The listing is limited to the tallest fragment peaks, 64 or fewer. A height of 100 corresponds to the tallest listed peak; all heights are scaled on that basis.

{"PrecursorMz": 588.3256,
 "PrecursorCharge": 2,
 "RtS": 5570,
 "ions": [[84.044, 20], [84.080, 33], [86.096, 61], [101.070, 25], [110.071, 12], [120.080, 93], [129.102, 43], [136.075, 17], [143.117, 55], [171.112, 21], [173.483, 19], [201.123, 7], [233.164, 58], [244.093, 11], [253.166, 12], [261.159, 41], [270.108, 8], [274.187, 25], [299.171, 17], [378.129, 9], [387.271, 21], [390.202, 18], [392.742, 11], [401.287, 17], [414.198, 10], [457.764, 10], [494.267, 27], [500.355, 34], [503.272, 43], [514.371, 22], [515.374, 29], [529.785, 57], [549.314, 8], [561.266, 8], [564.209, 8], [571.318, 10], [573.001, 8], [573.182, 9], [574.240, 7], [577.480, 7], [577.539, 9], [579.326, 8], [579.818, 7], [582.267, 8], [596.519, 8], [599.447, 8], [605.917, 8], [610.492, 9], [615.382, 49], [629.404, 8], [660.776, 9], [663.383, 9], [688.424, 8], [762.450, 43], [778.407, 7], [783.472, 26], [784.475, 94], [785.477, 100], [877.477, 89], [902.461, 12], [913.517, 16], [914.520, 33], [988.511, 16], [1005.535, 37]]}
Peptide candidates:
  GLQDFDLLRV [about even, 50%]
  GLQDFDLIRV [about even, 50%]
Precursor neutral mass: 1174.637 Da
Peak assignments, assuming the first:
| m/z | ion |
|---|---|
| 84.04 | imm. Q-NH3 |
| 86.10 | imm. L/I |
| 101.07 | imm. Q |
| 120.08 | imm. F |
| 143.12 | a2 |
| 171.11 | b2 |
| 244.09 | QD internal |
| 274.19 | y2 |
| 299.17 | b3 |
| 378.13 | DFD internal |
| 387.27 | y3 |
| 414.20 | b4 |
| 494.27 | y8-H2O 2+ |
| 500.36 | y4 |
| 503.27 | y8 2+ |
| 529.79 | b9 2+ |
| 561.27 | b5 |
| 615.38 | y5 |
| 762.45 | y6 |
| 877.48 | y7 |
| 902.46 | b8 |
| 988.51 | y8-NH3 |
| 1005.54 | y8 |
Probable second peptide in the scan: FLEPGDLRLL (2+), giving b2 261.16, b3 390.20, y3 401.29, y4 514.37, y7 783.47

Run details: Source organism: Homo sapiens. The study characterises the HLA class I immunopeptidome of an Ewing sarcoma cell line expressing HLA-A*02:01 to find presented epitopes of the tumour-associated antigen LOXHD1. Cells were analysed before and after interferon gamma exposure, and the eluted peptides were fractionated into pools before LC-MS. Sample conditions: run type: fraction series; strain: SK-N-MC expressing HLA-A*02:01; material: cells; health: Ewing sarcoma; treatment: interferon gamma; dose: 100 IU/mL; time: 24 h; extract: HLA class I peptides (bb7.2 immunoprecipitation); fraction: 5. Take into account that no protease digestion was applied to these peptides. The spectra come from Orbitrap Fusion, and fragmentation was by HCD.